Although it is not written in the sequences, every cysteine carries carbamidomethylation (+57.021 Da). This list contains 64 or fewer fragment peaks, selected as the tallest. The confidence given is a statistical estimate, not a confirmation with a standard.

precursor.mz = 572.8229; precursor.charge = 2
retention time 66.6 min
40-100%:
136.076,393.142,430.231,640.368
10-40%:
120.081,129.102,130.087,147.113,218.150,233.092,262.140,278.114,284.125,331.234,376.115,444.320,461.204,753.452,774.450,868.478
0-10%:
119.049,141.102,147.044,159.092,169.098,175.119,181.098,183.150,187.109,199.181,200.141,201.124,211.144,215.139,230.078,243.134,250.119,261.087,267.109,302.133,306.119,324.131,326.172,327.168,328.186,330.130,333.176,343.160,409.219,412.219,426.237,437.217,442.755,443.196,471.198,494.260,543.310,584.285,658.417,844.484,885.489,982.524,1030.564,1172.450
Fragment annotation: y1 +K 147.11, y2 +A 218.15, y7 774.45, b2 +IE 243.13, y1-H2O 129.10, y1-NH3 130.09, y2-H2O 200.14, y2-NH3 201.12, y8-NH3 885.49, a2 215.14, imm F 120.08
Putative peptide: IEQPFLQAAK
Confidence: strong, 90%
Modifications: none; Precursor mass error: +2.1 ppm; Intensity explained: 18%; Cleavages seen: 4 of 9; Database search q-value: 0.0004; Order taken from the database: I1-E2, P4-A8
Another precursor seems to contribute: LGEHFENDDDVIIAK [z=3] - y3 331.23, b4 437.22, y4 444.32, b5 584.29, y6 658.42, b10 1172.45

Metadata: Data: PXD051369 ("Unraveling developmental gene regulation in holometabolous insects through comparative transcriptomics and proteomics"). The origin of the sample is Bombyx mori. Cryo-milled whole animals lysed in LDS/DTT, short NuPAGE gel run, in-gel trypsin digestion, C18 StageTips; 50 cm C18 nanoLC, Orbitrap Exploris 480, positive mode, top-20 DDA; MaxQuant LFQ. The digest was prepared with trypsin. Recorded with HCD fragmentation (instrument: Orbitrap Exploris 480).